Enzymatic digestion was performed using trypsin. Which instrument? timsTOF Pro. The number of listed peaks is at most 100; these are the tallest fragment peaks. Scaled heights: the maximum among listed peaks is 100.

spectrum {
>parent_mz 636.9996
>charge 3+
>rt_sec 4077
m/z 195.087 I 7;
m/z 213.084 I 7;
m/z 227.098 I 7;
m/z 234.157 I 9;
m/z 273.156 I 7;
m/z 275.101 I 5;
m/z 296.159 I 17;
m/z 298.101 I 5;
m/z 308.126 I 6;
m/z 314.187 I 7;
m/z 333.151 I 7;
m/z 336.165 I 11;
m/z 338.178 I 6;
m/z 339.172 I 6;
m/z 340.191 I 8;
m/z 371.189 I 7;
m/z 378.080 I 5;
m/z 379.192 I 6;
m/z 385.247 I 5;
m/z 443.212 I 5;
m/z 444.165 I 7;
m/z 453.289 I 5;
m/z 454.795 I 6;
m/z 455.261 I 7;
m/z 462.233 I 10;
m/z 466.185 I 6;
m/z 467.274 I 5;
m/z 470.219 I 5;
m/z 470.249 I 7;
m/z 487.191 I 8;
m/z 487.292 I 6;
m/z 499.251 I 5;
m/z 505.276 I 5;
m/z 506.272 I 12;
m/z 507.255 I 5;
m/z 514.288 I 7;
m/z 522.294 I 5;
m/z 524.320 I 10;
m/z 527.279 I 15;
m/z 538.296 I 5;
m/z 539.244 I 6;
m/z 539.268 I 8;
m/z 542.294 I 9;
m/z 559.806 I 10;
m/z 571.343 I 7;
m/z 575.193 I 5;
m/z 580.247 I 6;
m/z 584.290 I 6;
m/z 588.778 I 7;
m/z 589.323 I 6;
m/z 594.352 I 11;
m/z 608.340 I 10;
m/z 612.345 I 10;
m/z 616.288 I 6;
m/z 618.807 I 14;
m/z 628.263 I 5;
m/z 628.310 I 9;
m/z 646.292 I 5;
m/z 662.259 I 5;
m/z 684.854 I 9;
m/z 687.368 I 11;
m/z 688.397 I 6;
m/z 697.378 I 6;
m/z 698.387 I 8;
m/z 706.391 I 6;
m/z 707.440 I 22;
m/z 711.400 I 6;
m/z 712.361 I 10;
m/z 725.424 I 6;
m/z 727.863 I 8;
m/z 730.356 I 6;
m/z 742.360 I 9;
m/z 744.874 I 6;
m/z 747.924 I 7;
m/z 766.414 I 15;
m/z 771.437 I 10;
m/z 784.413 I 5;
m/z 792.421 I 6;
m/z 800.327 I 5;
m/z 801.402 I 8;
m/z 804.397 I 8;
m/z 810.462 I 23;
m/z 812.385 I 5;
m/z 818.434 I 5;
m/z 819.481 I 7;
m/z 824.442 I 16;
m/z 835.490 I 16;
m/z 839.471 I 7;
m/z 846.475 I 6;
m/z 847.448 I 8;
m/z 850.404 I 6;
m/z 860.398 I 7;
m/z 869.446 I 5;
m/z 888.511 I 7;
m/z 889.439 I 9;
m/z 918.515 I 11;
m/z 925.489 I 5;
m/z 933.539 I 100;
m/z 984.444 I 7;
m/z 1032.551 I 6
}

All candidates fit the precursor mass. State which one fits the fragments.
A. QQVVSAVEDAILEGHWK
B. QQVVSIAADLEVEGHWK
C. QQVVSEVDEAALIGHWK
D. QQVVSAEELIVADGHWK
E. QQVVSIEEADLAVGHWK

E, that is, QQVVSIEEADLAVGHWK.

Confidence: 99%
Ions assigned:
mz,ion
470.249,y3
527.279,y4
697.378,y6
810.462,y7
925.489,y8
727.863,y13²⁺
455.261,b4
542.294,b5
784.413,b7
618.807,y11-H2O²⁺
818.434,y15-NH3²⁺
338.178,b3-H2O
339.172,b3-NH3
766.414,b7-H2O